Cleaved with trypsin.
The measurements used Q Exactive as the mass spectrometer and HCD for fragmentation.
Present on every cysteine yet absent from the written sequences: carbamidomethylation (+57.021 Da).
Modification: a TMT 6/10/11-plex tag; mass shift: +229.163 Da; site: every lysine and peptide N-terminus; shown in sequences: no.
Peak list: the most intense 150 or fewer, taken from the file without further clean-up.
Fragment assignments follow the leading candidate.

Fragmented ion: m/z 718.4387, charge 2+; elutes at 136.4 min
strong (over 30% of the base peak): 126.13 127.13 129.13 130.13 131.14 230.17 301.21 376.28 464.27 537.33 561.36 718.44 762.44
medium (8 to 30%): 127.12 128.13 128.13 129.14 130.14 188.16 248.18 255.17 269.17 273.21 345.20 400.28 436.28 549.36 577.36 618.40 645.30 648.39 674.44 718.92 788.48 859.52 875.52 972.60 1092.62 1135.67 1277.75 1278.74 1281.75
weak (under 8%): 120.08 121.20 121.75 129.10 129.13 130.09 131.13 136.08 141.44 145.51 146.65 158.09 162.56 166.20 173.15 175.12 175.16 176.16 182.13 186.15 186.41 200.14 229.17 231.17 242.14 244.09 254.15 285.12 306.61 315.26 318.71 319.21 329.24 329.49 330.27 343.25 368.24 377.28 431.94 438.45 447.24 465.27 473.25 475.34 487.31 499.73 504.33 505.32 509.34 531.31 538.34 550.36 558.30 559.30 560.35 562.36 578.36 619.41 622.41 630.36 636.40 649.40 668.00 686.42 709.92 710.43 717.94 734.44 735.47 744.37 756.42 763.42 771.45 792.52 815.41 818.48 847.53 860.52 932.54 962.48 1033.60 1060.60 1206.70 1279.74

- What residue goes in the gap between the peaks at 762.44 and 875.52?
  For a gap of 113.08, the match is leucine or isoleucine (L/I), with residue mass 113.08.

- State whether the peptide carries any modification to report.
  No reportable modification.

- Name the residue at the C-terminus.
  The residue is lysine (K).

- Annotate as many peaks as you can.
  y1 +K at 376.28, y2 +Q at 504.33, y3 +G at 561.36, y4 +I at 674.44, y5 +N at 788.48, y6 +A at 859.52, y7 +L at 972.60, y8 +Y at 1135.67, b1 +A at 301.21, b2 +Y at 464.27, b3 +L at 577.36, b4 +A at 648.39, b5 +N at 762.44, b6 +I at 875.52, b7 +G at 932.54, b8 +Q at 1060.60, y2-NH3 at 487.31, y5-NH3 at 771.45, a1 at 273.21, a2 at 436.28, a3 at 549.36, a5 at 734.44, a6 at 847.53, precursor-NH3^2 at 709.92, precursor^2 at 718.44, Y immonium at 136.08, cleaved tag at 230.17, reporter at 126.13, reporter at 127.12, reporter at 127.13, reporter at 128.13, reporter at 128.13, reporter at 129.13, reporter at 129.13, reporter at 129.14, reporter at 130.13, reporter at 130.14, reporter at 131.13, reporter at 131.14, cleaved tag iso1 at 231.17, y1 iso1 at 377.28, b2 iso1 at 465.27, a3 iso1 at 550.36, y3 iso1 at 562.36, b3 iso1 at 578.36, b4 iso1 at 649.40, precursor-NH3^2 iso1 at 710.43, y6 iso1 at 860.52

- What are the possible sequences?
  AYLANIGQK (confidence 99%)